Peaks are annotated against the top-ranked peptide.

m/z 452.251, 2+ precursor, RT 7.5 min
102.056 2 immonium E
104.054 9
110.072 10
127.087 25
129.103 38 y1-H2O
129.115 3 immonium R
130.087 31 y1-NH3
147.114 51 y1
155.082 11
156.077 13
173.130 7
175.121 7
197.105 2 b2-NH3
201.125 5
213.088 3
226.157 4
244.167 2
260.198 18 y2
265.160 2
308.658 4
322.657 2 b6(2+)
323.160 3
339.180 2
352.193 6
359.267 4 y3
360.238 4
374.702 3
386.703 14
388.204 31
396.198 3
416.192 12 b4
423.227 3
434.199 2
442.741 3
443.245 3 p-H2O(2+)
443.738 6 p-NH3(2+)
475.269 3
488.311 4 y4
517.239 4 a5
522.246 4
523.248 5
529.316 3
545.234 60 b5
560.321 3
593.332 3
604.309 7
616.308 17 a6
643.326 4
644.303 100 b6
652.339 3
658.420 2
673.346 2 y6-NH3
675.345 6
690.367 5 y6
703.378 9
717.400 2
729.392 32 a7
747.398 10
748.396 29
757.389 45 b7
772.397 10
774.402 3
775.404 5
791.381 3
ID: GRSDEVIK [confident]
Chemical formula: C37H66N12O14
Calculated mass: 902.4821 Da
Matched intensity: 60%
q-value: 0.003
Observed mass: 902.487 Da
Peptide ends: one end was not made by the enzyme
Residues the ladder does not order: G1-R2, S3-D4

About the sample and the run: The biological material was derived from Desulfofundulus sp. TPOSR. Conditions of this sample: strain: TPOSR (DSM 110707); genome: GCF_011393055.1; material: cells; treatment: methanol (20 mM) as electron donor; time: mid-exponential phase. The digesting enzyme was trypsin. Which instrument and fragmentation? Orbitrap Exploris 480 and HCD.